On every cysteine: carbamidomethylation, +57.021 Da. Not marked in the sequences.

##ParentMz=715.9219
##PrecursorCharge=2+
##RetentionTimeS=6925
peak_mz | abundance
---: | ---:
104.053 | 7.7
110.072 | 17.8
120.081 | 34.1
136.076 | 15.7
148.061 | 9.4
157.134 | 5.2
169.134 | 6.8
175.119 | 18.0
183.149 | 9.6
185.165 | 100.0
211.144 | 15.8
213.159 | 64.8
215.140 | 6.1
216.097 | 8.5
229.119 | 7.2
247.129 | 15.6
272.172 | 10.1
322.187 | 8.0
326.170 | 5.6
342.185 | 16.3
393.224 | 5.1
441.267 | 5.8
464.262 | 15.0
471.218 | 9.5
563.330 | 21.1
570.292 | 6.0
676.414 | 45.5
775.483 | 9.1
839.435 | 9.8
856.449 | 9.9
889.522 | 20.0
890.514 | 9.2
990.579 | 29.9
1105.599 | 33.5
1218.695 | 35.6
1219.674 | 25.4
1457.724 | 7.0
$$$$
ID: LVLDTNVIVAAFR
Probability correct: 99%
PTMs: none
Molecular formula: C66H111N17O18
Matched intensity: 68%
Bond coverage: 11 of 12
Protein's organism: Paracoccus denitrificans
Neutral mass: 1429.829 Da
Order not fixed by the main ion series: L1-V2
Peak identities:
ion	m/z
immonium F	120.08
y(1)	175.12
a(2)	185.17
b(2)	213.16
int TN	216.10
int LD	229.12
y(2)	322.19
y(3)	393.22
b(4)	441.27
y(4)	464.26
y(5)	563.33
y(6)	676.41
y(7)	775.48
y(8)	889.52
y(9)	990.58
y(10)	1105.60
y(11)	1218.70

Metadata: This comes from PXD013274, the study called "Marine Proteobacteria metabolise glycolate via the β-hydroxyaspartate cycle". The sample analysed here came from Paracoccus denitrificans PD1222. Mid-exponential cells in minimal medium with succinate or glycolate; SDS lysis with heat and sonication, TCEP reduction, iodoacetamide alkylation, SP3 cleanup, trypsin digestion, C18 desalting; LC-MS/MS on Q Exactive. The sample: strain: PD1222; material: cells; time: mid-exponential phase; extract: SDS lysate, tryptic peptides (SP3). Digestion: trypsin. For these measurements the instrument was Q Exactive.